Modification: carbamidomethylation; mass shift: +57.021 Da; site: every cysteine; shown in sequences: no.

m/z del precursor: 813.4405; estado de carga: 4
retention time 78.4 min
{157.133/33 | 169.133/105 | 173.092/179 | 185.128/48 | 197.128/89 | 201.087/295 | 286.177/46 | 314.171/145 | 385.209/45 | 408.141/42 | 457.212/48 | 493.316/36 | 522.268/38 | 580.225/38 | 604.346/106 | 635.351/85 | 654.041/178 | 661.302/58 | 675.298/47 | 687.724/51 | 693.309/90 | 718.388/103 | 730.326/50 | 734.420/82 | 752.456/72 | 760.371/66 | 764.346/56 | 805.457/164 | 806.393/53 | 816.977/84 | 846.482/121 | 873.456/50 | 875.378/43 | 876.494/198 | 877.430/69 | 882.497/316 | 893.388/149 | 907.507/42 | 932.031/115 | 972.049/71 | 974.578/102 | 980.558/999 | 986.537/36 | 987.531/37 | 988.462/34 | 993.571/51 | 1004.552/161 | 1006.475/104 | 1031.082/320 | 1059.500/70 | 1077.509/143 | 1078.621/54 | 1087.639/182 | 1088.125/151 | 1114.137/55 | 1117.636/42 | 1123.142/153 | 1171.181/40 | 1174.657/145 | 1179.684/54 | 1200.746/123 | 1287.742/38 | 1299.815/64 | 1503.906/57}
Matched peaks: y3²⁺ +FVK 197.13, y5 +PN 604.35, y6 +N 718.39, y7 +K 846.48, y8 +K 974.58, y10 +IL 1200.75, y11 +V 1299.82, y13 +GF 1503.91, y13²⁺ 752.46, y14²⁺ +E 816.98, y15²⁺ +M 882.50, y16²⁺ +V 932.03, y17²⁺ +P 980.56, y17³⁺ 654.04, y18²⁺ +T 1031.08, y18³⁺ 687.72, y20²⁺ +AL 1123.14, y21²⁺ +L 1179.68, b2 +AE 201.09, b3 +L 314.17, b4 +A 385.21, b7 +TDE 730.33, b8 +Y 893.39, b9 +L 1006.48, b10 +A 1077.51, y17-NH3²⁺ 972.05, y19-H2O²⁺ 1078.62, y20-H2O²⁺ 1114.14, y21-NH3²⁺ 1171.18, b8-H2O 875.38, b9-H2O 988.46, b10-H2O 1059.50, a2 173.09, a3 286.18, int LA-CO 157.13, int LA 185.13, int DEY 408.14, int PVME 457.21, int PVMEGF 661.30
Best hit: AELATDEYLALTPVMEGFVILKKNPNFVK
Est. probability: 99%
Modified residues: none; Elemental formula: C151H240N34O43S; Monoisotopic mass: 3249.7359 Da; Precursor mass error: -0.9 ppm; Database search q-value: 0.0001; Order taken from the database: A1-E2, T5-E7, G17-F18, P25-N26, F27-K29
Looks chimeric with: ENQKPLLGICLGLQAAVIEFAR, charge 3, m/z 814.12; its peaks: y4 522.27, y5 635.35, y6 734.42, y7 805.46, y8 876.49, b9 993.57, y9 1004.55, y10 1117.64, y11 1174.66, y12 1287.74

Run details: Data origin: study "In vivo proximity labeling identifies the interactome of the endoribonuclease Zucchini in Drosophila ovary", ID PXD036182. Species: Drosophila melanogaster. Recorded for this sample: material: ovary; genotype: transgenic Zucchini-TurboID; treatment: bait: Zucchini-TurboID; extract: streptavidin-enriched biotinylated peptides. Cleaved with trypsin. Spectra were acquired by HCD fragmentation; the instrument was Orbitrap Eclipse.